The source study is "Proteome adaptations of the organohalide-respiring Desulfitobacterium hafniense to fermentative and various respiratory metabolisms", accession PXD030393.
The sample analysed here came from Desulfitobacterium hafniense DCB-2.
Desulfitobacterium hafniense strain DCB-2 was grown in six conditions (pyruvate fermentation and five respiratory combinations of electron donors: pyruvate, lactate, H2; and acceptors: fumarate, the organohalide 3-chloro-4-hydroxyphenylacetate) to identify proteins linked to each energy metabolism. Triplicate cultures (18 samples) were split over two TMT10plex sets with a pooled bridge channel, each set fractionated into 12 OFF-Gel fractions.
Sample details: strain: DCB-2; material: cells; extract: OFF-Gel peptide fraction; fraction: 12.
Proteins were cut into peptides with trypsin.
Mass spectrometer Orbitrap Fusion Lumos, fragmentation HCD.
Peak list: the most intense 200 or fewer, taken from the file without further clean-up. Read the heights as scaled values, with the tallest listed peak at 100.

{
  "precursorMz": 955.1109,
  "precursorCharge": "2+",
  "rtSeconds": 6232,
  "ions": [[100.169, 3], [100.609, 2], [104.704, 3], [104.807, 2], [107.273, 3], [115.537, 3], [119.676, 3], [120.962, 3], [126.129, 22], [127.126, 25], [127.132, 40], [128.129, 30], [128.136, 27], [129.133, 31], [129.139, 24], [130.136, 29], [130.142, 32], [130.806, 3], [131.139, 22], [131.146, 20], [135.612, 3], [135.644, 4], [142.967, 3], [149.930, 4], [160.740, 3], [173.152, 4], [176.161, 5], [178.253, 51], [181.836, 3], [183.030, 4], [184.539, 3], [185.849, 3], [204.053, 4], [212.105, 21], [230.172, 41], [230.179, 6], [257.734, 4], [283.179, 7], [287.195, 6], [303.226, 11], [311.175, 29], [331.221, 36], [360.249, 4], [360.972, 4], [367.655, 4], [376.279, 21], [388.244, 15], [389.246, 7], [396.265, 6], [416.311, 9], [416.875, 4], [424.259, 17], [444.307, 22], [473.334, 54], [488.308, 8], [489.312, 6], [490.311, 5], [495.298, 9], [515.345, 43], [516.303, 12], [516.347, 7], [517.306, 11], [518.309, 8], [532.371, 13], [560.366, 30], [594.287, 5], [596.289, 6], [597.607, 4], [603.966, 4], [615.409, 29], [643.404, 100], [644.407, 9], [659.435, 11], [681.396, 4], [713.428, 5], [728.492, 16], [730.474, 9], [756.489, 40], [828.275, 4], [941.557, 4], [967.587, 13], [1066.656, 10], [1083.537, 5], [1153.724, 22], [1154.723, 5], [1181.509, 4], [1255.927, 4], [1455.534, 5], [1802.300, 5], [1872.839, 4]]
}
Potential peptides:
1) [TMT6plex]-TIAQIPNVIAVSPK[TMT6plex]	secure, 99%
Modified residues: a TMT 6/10/11-plex tag on the N-terminus and a TMT 6/10/11-plex tag on K14
Calculated mass: 1908.1814 Da
Error: +13.5 ppm
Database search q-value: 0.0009
Species: Desulfitobacterium hafniense
Neutral mass: 1908.207 Da
Residues the ladder does not order: P6-N7
Fragment matches: reporter ion (126.129); reporter ion (127.126); reporter ion (127.132); reporter ion (128.129); reporter ion (128.136); reporter ion (129.133); reporter ion (129.139); reporter ion (130.136); reporter ion (130.142); reporter ion (131.139); reporter ion (131.146); int. PN (212.105); cleaved tag (230.172); a1 (303.226); int. PNV (311.175); b1 (331.221); y1 (376.279); a2 (416.311); int. IPNV (424.259); b2 (444.307); y2 (473.334); int. PNVIA (495.298); b3 (515.345); b3 13C (516.347); y3 (560.366); a4 (615.409); b4 (643.404); b4 13C (644.407); y4 (659.435); a5 (728.492); y5 (730.474); b5 (756.489); b7 (967.587); b8 (1066.656); y9 (1153.724); y9 13C (1154.723)